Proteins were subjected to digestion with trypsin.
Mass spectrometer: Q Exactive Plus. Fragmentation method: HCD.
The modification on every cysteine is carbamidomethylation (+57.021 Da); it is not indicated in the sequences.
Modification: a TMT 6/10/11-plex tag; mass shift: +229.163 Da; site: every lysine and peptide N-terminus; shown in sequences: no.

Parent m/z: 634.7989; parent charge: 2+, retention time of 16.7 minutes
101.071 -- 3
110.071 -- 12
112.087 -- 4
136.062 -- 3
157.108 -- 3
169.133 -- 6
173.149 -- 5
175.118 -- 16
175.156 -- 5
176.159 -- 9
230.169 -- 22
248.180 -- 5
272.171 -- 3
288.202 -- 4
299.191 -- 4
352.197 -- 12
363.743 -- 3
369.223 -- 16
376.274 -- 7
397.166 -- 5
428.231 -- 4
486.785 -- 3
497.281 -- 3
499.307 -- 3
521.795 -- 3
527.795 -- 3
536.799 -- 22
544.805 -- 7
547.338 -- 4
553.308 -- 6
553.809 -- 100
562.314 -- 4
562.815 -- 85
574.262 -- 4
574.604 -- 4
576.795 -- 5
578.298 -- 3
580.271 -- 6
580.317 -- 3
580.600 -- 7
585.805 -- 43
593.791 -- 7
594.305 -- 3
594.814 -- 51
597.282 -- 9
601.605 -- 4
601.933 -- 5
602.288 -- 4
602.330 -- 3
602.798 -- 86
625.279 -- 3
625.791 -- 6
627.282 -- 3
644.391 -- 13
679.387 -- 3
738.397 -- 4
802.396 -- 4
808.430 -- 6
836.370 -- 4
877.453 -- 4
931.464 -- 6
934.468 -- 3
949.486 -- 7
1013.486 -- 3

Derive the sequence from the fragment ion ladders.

The neutral mass of the precursor (m/z 634.7989, 2+) is 1267.583 Da.

Here is the y series, read from the C-terminus and starting from water plus a proton (19.018):
y1 175.118: +156.100 = R
y2 272.171: +97.053 = P
y3 369.223: +97.052 = P
y4 497.281: +128.058 = Q
From the final y ion to the whole peptide (MH+): 771.31 = a gap of unknown composition

b series, read from the N-terminus, starting from a proton (1.007):
b1 397.166: +396.159 = S(+79.97) with the terminal +229.16
b3 625.279: +228.113 = tentatively D + L/I, or E + V, or M + P, order unknown

Joining the ladders at b 625.279 and y 497.281: 147.04 = M(+15.99)

That gives S(ph)[228.113 Da]M(ox)QPPR; these steps do not settle the rest.

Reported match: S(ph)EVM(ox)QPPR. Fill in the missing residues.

EV accounts for the 228.113 gap (calc. 228.111).
The peptide's calculated mass is 1267.583 Da.

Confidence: very strong, 99%
Explained peaks:
ion	m/z
Imm-Q	101.071
Imm-R-NH3	112.087
y1-H2O	157.108
y1	175.118
intact tag	230.169
y2	272.171
y3-NH3	352.197
y3	369.223
b1	397.166
b2-H3PO4	428.231
y4	497.281
y5-CH4SO	580.317
precursor-H3PO4 2+	585.805
a3	597.282
precursor-CH4SO 2+	602.798
b3	625.279
precursor-H2O 2+	625.791
y6-CH4SO	679.387
b5-H3PO4	802.396
y7-CH4SO	808.430
b5-CH4SO	836.370